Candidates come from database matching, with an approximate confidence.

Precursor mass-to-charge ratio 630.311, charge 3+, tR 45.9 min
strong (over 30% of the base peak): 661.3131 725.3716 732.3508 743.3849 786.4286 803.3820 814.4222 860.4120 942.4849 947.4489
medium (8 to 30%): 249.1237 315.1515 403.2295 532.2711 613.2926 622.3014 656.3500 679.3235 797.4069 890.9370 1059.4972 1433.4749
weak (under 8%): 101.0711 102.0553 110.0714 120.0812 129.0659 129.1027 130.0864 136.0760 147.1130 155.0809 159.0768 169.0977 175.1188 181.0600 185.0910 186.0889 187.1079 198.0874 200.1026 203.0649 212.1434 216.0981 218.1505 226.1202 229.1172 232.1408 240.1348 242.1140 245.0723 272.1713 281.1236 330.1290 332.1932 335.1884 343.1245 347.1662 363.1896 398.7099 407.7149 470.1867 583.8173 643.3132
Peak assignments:
ion	m/z
b8	814.4222
y10	947.4489
b7	743.3849
y9	860.4120
y7	732.3508
a8	786.4286
y8	803.3820
b7-H2O	725.3716
y6	661.3131
b9	942.4849
b6	656.3500
y5	532.2711
b8-NH3	797.4069
y4	403.2295
b14^2	679.3235
y6-H2O	643.3132
y1-H2O	129.1027
y3	332.1932
b8-H2O^2	398.7099
imm. Y	136.0760
b8^2	407.7149
internal-AQ	200.1026
internal-QS	216.0981
b7-H2O^2	363.1896
internal-AEE	330.1290
y1	147.1130
internal-AS	159.0768
internal-PAA	240.1348
internal-PA	169.0977
internal-AN	186.0889
imm. Q	101.0711
imm. E	102.0553
internal-QS-H2O	198.0874
y1-NH3	130.0864
y2	218.1505
internal-GA	129.0659
Shortlist:
#1 YPRPAASAQSGAAEEANAK (99%)
Modifications: none
Intensity explained: 82%
Species: Toxoplasma gondii
Precursor neutral mass: 1887.911 Da

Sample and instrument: Species listed for the study: Homo sapiens and Toxoplasma gondii RH. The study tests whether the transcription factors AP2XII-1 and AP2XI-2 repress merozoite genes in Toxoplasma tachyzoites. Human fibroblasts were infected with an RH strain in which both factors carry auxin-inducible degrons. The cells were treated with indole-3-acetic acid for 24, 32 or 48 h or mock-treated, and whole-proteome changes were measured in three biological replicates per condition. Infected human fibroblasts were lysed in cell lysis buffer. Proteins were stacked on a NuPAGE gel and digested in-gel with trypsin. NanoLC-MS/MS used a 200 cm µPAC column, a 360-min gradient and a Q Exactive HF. Sample conditions: strain: RH AP2XII-1 mAID / AP2XI-2 mAID; material: infected human foreskin fibroblast cells; genotype: AP2XII-1 and AP2XI-2 conditional double knockdown (auxin-inducible degron); treatment: indole-3-acetic acid (AP2 depletion); time: 48 h; medium: DMEM with 10% fetal bovine serum. For digestion, trypsin was used. The instrument was Q Exactive HF.